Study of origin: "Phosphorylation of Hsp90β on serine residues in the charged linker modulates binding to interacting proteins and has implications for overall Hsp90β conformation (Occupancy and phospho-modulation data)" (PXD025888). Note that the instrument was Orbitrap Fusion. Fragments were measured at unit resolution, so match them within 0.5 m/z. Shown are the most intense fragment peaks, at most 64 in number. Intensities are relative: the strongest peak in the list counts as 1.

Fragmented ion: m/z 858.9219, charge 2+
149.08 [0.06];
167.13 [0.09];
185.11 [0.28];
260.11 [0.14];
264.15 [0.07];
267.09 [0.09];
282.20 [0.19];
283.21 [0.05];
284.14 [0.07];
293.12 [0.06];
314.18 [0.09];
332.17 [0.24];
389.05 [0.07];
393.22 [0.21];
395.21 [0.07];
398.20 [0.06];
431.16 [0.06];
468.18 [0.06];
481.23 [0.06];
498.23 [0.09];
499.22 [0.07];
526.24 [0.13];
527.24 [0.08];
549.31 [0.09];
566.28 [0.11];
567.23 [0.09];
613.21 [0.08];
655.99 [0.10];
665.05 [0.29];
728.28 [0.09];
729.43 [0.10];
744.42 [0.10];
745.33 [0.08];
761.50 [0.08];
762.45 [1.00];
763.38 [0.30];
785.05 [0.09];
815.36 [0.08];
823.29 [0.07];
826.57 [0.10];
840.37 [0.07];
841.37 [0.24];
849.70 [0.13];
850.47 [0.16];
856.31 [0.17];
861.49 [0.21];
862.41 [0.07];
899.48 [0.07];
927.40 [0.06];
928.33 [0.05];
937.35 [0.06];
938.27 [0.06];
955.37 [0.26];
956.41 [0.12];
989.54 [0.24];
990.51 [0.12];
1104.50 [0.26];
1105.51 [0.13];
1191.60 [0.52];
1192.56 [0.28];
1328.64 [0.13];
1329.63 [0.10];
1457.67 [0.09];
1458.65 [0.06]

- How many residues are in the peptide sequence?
  The peptide is 15 residues long.

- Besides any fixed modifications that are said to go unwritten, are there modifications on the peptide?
  Yes. Present: a heavy SILAC label on R15.

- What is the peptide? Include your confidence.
  MQEHSDQVPVGNIPR(+10.01) (99%)

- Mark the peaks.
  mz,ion
167.13,y1-H2O+
185.11,y1+
260.11,b2+
264.15,y2-H2O+
282.20,y2+
389.05,b3+
395.21,y3+
431.16,y8++
498.23,a4+
526.24,b4+
549.31,y5-NH3+
566.28,y5+
613.21,b5+
655.99,y12-H2O++
665.05,y12++
728.28,b6+
729.43,y13++
744.42,y7-H2O+
762.45,y7+
763.38,y7+ M+1
849.70,p-H2O++
856.31,b7+
861.49,y8+
862.41,y8+ M+1
927.40,a8+
937.35,b8-H2O+
938.27,b8-NH3+
955.37,b8+
956.41,b8+ M+1
989.54,y9+
990.51,y9+ M+1
1104.50,y10+
1105.51,y10+ M+1
1191.60,y11+
1192.56,y11+ M+1
1328.64,y12+
1329.63,y12+ M+1
1457.67,y13+
1458.65,y13+ M+1

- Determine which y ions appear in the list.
  y1, y2, y3, y5, y7, y8, y9, y10, y11, y12 and y13.

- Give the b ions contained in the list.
  b2, b3, b4, b5, b6, b7 and b8.

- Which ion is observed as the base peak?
  The peak at m/z 762.45 is the ion y7+, which here means the last 7 residues (PVGNIPR), charge 1+.